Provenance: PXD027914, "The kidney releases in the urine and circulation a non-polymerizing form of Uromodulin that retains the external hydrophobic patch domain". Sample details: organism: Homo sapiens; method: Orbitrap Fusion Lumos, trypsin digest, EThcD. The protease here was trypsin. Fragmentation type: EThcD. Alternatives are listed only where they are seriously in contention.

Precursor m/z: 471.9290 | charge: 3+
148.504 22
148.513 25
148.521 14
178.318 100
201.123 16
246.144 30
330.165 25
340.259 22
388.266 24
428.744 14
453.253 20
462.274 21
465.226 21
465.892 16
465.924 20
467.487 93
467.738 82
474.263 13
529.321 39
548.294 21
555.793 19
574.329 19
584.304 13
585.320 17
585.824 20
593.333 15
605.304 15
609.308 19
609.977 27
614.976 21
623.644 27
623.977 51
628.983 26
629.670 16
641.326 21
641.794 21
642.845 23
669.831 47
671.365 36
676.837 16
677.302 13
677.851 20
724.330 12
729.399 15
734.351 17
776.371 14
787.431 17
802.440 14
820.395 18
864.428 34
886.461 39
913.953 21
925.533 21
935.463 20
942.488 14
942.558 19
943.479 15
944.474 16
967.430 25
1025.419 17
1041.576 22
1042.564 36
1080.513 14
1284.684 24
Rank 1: LDQAIAGAERLEK - secure, 99%
Modified residues: none; Theoretical neutral mass: 1412.7623 Da; Error: +2.0 ppm; Share of listed intensity explained: 22%; Bond coverage: 7 of 12; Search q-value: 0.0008
Matched peaks: a2 at 201.123, c2 at 246.144, p-H2O 3+ at 465.924, z4 at 529.321, z11 2+ at 585.320, z11 2+ isotope at 585.824, y11 2+ at 593.333, c12 2+ at 642.845, z6 at 729.399, z7+H at 787.431, y7 at 802.440, c9 at 886.461, z10 at 1041.576, c10 at 1042.564, c12 at 1284.684